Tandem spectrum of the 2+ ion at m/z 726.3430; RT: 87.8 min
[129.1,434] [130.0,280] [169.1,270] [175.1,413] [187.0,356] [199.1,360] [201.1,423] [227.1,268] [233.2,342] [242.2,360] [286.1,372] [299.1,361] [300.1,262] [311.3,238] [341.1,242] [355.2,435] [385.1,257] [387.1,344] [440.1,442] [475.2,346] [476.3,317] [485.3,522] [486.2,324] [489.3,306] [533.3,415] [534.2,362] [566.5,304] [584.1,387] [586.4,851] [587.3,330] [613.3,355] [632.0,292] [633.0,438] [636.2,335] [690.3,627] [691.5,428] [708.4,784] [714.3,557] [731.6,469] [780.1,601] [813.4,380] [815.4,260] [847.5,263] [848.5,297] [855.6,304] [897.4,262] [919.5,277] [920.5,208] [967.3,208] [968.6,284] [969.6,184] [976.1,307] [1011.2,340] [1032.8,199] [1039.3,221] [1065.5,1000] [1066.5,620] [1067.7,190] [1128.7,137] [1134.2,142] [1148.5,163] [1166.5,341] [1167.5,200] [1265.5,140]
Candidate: EGVDWM[Oxidation]NKVMAR, probability 75% or EGVDWMNKVM[Oxidation]AR, probability 15%
Protein match: NADH dehydrogenase [ubiquinone] flavoprotein 1, mitochondrial (NDUFV1, P49821)
Residues: 387-398
Organism: Homo sapiens
Neutral mass: 1450.671 Da
Peak assignments for the first candidate:
| m/z | ion |
|---|---|
| 175.1 | y1+ |
| 1166.5 | y9+ |
| 584.1 | y9++ |
| 1265.5 | y10+ |
| 187.0 | b2+ |
| 286.1 | b3+ |
| 586.4 | y5-H2O+ |
| 1148.5 | y9-H2O+ |
| 169.1 | b2-H2O+ |
| 848.5 | b7+ or y7-NH3+ |
| 1167.5 | y9+ M+1 |

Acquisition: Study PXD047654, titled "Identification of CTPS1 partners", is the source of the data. The biological material was derived from Homo sapiens. Proteins were digested with trypsin. Mass spectrometer: Orbitrap Fusion. Fragmentation method: HCD. Fragment tolerance: 0.5 m/z.